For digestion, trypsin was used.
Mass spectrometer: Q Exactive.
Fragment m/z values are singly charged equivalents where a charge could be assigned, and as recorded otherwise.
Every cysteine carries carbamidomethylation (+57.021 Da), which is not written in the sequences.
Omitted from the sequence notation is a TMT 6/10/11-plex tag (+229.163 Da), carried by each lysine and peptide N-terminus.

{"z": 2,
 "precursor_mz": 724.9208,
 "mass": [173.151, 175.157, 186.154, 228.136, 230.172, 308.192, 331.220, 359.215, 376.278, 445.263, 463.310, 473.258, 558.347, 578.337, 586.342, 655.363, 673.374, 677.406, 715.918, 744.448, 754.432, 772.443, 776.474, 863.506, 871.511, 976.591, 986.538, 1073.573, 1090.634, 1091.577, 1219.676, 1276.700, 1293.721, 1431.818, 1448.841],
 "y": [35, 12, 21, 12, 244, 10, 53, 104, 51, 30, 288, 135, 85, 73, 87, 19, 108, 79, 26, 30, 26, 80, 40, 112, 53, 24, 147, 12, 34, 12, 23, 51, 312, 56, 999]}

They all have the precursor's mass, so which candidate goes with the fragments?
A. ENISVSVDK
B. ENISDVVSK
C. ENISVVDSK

C
Matched b and y ions: 12 for A, 13 for B and 16 for C.

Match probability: 99%
Ion assignments: 228.136 NI internal, 230.172 whole tag, 331.220 a1, 359.215 b1, 376.278 y1, 445.263 a2, 463.310 y2, 473.258 b2, 558.347 a3, 578.337 y3, 586.342 b3, 655.363 b4-H2O, 673.374 b4, 677.406 y4, 715.918 precursor-H2O^2, 744.448 a5, 754.432 b5-H2O, 772.443 b5, 776.474 y5, 863.506 y6, 871.511 b6, 976.591 y7, 986.538 b7, 1073.573 b8, 1090.634 y8, 1448.841 precursor